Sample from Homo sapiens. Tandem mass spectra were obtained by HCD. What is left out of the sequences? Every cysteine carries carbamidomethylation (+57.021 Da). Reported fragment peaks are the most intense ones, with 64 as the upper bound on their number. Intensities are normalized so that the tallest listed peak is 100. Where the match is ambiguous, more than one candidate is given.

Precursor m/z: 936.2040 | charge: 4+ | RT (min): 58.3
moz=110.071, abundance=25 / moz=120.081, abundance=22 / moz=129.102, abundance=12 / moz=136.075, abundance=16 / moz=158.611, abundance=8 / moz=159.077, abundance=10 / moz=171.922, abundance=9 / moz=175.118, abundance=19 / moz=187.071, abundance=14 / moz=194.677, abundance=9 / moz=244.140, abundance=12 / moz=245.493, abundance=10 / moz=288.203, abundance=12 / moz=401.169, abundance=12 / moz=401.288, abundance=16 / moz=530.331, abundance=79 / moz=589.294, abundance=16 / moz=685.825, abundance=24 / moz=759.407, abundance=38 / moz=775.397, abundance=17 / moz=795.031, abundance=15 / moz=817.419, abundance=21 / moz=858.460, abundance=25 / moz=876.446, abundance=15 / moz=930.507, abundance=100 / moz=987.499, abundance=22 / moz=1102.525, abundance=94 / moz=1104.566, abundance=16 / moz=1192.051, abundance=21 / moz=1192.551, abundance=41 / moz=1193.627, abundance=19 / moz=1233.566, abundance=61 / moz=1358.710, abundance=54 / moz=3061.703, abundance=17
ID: [Acetyl]-GPASPTHKLPPSFPGNKDELMQHMDEVNDELIR
Match confidence: fairly high, 90%
Competing matches: n/a
Elemental formula: C162H253N45O53S2; Calculated monoisotopic mass: 3740.7927 Da; Error: -1.5 ppm; Share of listed intensity explained: 58%; Cleavages seen: 11 of 32; Neutral mass: 3740.787 Da
Peak annotations:
1102.525,y9
530.331,y4
1233.566,y10
1192.551,y20^2 M+1
759.407,y6
110.071,imm H
858.460,y7
685.825,y11^2
120.081,imm F
987.499,y8
1192.051,y20^2
175.118,y1
401.288,y3
795.031,y20^3
288.203,y2
159.077,internal AS